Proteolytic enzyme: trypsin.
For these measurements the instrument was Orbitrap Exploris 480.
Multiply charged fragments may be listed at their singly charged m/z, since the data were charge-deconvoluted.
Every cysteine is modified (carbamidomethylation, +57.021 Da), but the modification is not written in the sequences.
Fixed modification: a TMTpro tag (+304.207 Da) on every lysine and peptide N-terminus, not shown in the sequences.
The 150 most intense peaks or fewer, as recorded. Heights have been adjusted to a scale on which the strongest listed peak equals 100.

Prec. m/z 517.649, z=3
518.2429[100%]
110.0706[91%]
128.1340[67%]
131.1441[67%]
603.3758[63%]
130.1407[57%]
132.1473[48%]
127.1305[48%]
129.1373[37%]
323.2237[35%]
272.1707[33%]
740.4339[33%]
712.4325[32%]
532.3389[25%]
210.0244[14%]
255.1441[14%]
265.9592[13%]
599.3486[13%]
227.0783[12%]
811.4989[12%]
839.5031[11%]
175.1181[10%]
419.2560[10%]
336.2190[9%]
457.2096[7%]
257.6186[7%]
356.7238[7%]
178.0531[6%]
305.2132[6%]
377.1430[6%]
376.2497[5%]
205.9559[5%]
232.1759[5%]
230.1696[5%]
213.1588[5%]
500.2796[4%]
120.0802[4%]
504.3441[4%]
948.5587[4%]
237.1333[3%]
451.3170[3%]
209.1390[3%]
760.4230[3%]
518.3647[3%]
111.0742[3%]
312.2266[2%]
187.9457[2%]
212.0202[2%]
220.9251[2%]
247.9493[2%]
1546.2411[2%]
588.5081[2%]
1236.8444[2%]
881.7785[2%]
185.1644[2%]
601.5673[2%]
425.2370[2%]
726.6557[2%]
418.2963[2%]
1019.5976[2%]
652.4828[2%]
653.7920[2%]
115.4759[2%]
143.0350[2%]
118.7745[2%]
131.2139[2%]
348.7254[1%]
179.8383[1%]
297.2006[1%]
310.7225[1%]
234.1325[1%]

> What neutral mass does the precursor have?
Taking the proton mass 1.00728 off the m/z and then multiplying by 3 gives 1549.925 Da.

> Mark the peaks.
175.1181 [y1 +R] | 272.1707 [y2 +P] | 500.2796 [y4 +VE] | 599.3486 [y5 +V] | 712.4325 [y6 +L] | 356.7238 [y6++] | 811.4989 [y7 +V] | 948.5587 [y8 +H] | 1019.5976 [y9 +A] | 419.2560 [b1 +N] | 532.3389 [b2 +L] | 603.3758 [b3 +A] | 740.4339 [b4 +H] | 839.5031 [b5 +V] | 255.1441 [y2-NH3] | 504.3441 [a2] | 185.1644 [int VL-CO] | 209.1390 [int HV-CO] | 213.1588 [int VL] | 237.1333 [int HV] | 312.2266 [int VLV] | 425.2370 [int VVEP] | 110.0706 [immonium H] | 305.2132 [tag ion] | 127.1305 [tag reporter] | 128.1340 [tag reporter] | 129.1373 [tag reporter] | 130.1407 [tag reporter] | 131.1441 [tag reporter] | 132.1473 [tag reporter] | 111.0742 [immonium H M+1]

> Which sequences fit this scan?
NLAHVLVVEPR
Probability: 99%

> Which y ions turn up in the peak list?
y1, y2, y4, y5, y6, y7, y8 and y9.